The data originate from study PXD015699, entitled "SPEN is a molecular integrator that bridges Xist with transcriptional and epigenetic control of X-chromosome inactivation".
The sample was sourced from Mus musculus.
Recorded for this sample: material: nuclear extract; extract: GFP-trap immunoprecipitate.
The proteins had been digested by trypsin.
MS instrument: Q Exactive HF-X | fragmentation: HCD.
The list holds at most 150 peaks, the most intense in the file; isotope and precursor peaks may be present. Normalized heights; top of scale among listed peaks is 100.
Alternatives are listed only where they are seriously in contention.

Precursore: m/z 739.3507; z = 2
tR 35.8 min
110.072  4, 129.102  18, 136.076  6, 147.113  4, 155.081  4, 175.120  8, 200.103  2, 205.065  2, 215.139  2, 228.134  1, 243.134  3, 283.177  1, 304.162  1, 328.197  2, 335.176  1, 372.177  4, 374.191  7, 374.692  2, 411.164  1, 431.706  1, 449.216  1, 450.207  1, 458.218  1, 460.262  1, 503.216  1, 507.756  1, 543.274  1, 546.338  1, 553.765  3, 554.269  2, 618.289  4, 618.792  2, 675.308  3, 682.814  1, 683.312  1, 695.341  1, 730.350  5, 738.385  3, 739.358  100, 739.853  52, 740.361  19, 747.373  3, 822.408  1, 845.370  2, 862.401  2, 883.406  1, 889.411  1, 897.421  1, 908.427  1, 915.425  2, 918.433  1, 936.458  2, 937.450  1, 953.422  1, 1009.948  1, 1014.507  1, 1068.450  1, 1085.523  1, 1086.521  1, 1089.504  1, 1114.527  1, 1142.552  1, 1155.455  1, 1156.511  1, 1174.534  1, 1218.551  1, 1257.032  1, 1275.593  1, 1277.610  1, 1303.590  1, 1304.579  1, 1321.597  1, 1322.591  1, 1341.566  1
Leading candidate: IEEMLDSAERER
Reliability: near certain
PTMs: none; Calculated mass: 1476.6879 Da; Precursor error: -0.7 ppm; Matched intensity: 20%; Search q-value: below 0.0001; Protein: Double-strand break repair protein MRE11 (Mre11, Q61216); Stretches of unproven order: S7-A8
Assigned peaks:
y1: 175.120
y2: 304.162
y3: 460.262
y6: 747.373
y6(2+): 374.191
y7: 862.401
y7(2+): 431.706
y9(2+): 553.765
y10(2+): 618.289
y11(2+): 682.814
b2: 243.134
b3: 372.177
b4: 503.216
b8: 889.411
b10: 1174.534
b11: 1303.590
y7-NH3: 845.370
y9-NH3: 1089.504
y10-NH3: 1218.551
a2: 215.139
a11: 1275.593
p-H2O(2+): 730.350
y6(2+) isotope: 374.692
y9(2+) isotope: 554.269
y10(2+) isotope: 618.792
y11(2+) isotope: 683.312